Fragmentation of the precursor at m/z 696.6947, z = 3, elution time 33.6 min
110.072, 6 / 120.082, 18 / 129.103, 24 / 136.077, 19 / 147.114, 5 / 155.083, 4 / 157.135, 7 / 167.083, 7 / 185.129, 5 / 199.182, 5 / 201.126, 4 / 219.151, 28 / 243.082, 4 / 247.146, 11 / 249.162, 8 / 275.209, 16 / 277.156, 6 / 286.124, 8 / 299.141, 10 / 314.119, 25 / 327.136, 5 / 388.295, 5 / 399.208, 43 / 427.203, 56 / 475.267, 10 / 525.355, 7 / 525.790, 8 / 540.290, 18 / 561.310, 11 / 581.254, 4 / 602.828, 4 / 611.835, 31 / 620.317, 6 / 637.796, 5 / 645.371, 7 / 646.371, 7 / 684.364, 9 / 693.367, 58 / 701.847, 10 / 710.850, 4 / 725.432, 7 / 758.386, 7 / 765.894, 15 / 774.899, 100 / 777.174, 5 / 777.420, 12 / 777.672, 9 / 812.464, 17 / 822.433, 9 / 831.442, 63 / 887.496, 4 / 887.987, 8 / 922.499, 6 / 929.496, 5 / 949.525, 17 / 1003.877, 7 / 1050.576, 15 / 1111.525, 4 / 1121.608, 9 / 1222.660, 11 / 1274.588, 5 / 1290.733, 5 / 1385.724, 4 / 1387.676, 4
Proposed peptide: (pyro)-QMALLYYTATHSAEHLKK
Match confidence: 99%
PTMs: cyclisation to pyroglutamate on the N-terminus
Elemental formula: C95H146N24O27S
Calculated mass: 2087.0510 Da
Mass error: +5.4 ppm
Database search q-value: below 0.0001
Source protein: Small ribosomal subunit protein bS18 (rpsR, A0A4P6HMZ9)
Location: 67-84
Neutral mass: 2087.062 Da
Fragment matches:
m/z 147.114: y1
m/z 275.209: y2
m/z 388.295: y3
m/z 525.355: y4
m/z 725.432: y6
m/z 812.464: y7
m/z 949.525: y8
m/z 475.267: y8++
m/z 1050.576: y9
m/z 525.790: y9++
m/z 1121.608: y10
m/z 561.310: y10++
m/z 1222.660: y11
m/z 611.835: y11++
m/z 1385.724: y12
m/z 693.367: y12++
m/z 774.899: y13++
m/z 831.442: y14++
m/z 887.987: y15++
m/z 243.082: b2
m/z 314.119: b3
m/z 427.203: b4
m/z 540.290: b5
m/z 129.103: y1-H2O
m/z 602.828: y11-H2O++
m/z 684.364: y12-H2O++
m/z 765.894: y13-H2O++
m/z 822.433: y14-H2O++
m/z 286.124: a3
m/z 399.208: a4
m/z 157.135: int(AL-CO)
m/z 185.129: int(AL)
m/z 249.162: int(LY-CO)
m/z 277.156: int(LY)
m/z 299.141: int(YY-CO)
m/z 327.136: int(YY)
m/z 110.072: immonium H
m/z 136.077: immonium Y

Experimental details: Conditions of this sample: material: cells; genotype: wild type; treatment: electron donor: ethanol; dose: 20 mM; medium: sulfate basal medium with cobalt and vitamin B12; time: mid-exponential phase. Digested with trypsin. Mass spectrometer Orbitrap Exploris 480, fragmentation HCD.